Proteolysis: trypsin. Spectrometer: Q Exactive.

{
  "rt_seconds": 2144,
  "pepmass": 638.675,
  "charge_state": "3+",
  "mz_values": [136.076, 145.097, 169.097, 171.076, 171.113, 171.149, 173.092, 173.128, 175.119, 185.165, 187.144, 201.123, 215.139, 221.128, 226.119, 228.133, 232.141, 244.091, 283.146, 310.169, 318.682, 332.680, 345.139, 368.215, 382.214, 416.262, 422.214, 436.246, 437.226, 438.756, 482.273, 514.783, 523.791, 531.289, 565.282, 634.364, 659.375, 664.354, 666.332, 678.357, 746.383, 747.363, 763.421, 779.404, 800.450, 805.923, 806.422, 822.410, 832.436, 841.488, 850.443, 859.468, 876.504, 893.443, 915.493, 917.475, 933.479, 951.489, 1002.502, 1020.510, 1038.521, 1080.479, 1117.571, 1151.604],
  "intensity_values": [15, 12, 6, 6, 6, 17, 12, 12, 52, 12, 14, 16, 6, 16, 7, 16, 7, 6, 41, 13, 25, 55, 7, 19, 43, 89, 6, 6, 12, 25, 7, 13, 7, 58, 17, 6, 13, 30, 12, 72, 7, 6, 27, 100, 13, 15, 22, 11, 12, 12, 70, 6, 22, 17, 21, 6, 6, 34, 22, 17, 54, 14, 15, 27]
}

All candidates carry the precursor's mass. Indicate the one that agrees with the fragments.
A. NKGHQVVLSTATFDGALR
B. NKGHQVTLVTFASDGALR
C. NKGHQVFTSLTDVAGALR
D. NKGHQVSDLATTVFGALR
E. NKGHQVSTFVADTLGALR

Answer: A
Matched b and y ions stand at 19 for A, 8 for B, 7 for C, 7 for D and 7 for E.

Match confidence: 0.99
Explained peaks:
* 145.097 = TA-CO internal
* 173.092 = TA internal
* 173.128 = LS-CO internal
* 175.119 = y1
* 201.123 = LS internal
* 226.119 = b2-NH3
* 228.133 = QV internal
* 244.091 = DGA internal
* 283.146 = b5^2
* 332.680 = b6^2
* 382.214 = b7^2
* 416.262 = y4
* 422.214 = GHQV internal
* 437.226 = b4
* 438.756 = b8^2
* 482.273 = b9^2
* 523.791 = b10-H2O^2
* 531.289 = y5
* 565.282 = b5
* 664.354 = b6
* 678.357 = y6
* 763.421 = b7
* 779.404 = y7
* 832.436 = y8-H2O
* 850.443 = y8
* 876.504 = b8
* 933.479 = y9-H2O
* 951.489 = y9
* 1020.510 = y10-H2O
* 1038.521 = y10
* 1151.604 = y11